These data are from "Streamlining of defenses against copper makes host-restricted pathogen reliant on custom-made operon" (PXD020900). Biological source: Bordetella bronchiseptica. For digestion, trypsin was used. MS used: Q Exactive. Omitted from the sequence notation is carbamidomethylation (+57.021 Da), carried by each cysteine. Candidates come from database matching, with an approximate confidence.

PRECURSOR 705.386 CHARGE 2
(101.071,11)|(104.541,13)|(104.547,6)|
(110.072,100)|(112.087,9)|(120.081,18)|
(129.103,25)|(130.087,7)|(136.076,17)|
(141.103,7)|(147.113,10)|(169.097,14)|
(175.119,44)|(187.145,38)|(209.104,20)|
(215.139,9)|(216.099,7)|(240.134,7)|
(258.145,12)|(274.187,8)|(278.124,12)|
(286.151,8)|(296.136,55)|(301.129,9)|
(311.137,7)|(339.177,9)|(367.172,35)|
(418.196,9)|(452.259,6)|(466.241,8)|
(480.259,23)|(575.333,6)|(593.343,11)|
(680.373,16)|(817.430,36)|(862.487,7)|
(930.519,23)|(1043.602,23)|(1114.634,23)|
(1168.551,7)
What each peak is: 175.12: y1+ +R; 466.24: y3+ +YQ; 680.37: y5+ +TL; 817.43: y6+ +H; 930.52: y7+ +L; 1043.60: y8+ +L; 1114.63: y9+ +A; 296.14: b3+ +TGH; 367.17: b4+ +A; 480.26: b5+ +L; 593.34: b6+ +L; 286.15: y2-NH3+; 278.12: b3-H2O+; 575.33: b6-H2O+; 339.18: a4+; 452.26: a5+; 187.15: int TL-CO; 209.10: int HA; 215.14: int TL; 101.07: Imm-Q; 110.07: Imm-H; 112.09: Imm-R-NH3; 136.08: Imm-Y
Potential peptides:
1. TGHALLHTLYQR (firm, 99%)
Mods: none
Formula: C63H100N20O17
Share of listed intensity explained: 76%
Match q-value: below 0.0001
From protein: Succinate dehydrogenase flavoprotein subunit (sdhA, A0ABR4RIV5)
Precursor neutral mass: 1408.757 Da
Residues whose order the peaks leave open: T1-H3, T8-L9, Y10-Q11